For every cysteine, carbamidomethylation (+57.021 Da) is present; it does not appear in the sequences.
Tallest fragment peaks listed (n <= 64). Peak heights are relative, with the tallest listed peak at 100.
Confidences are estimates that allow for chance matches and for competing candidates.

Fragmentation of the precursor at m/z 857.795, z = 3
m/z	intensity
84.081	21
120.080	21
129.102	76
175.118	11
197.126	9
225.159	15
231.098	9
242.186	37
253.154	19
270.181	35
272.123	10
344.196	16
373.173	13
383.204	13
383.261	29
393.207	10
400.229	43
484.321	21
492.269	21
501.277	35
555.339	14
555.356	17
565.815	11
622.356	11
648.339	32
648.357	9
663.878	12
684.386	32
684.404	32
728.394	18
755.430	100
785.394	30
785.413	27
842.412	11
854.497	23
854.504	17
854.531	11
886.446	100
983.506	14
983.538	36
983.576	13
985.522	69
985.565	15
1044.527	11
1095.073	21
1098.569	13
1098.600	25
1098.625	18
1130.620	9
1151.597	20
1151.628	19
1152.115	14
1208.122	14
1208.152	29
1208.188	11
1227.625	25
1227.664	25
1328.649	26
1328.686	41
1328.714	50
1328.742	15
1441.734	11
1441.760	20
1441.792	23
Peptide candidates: {"[Dimethyl]-QILTAEAVEFLTELVTHFTPQR": "probable"}
Calculated monoisotopic mass: 2570.3744 Da | Matched intensity: 66% | Bond coverage: 20 of 21 | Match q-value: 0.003 | Neutral mass: 2570.363 Da | Stretches of unproven order: P20-Q21
What each peak is: 886.45 y7, 755.43 b7, 129.10 a1, 985.52 y8, 400.23 y3, 1328.69 y11, 242.19 a2, 983.54 b9, 270.18 b2, 501.28 y4, 684.39 b6, 648.34 y5, 383.26 b3, 1208.15 y21(2+), 785.41 y6, 1227.66 y10, 1098.60 y9, 1441.79 y12, 854.50 b8, 120.08 F immonium, 1095.07 y19(2+), 484.32 b4, 1151.60 y20(2+), 253.15 b2-17, 555.36 b5, 373.17 int(TAEA), 383.20 y3-17, 175.12 y1, 1044.53 y18(2+), 393.21 y6(2+), 272.12 int(AEA), 1130.62 b10, 231.10 int(TE)

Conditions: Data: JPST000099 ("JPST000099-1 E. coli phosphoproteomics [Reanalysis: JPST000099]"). Material from Escherichia coli was analysed. Sample details: extract: phosphopeptide enrichment. enzyme=trypsin. Data acquired on TripleTOF 5600.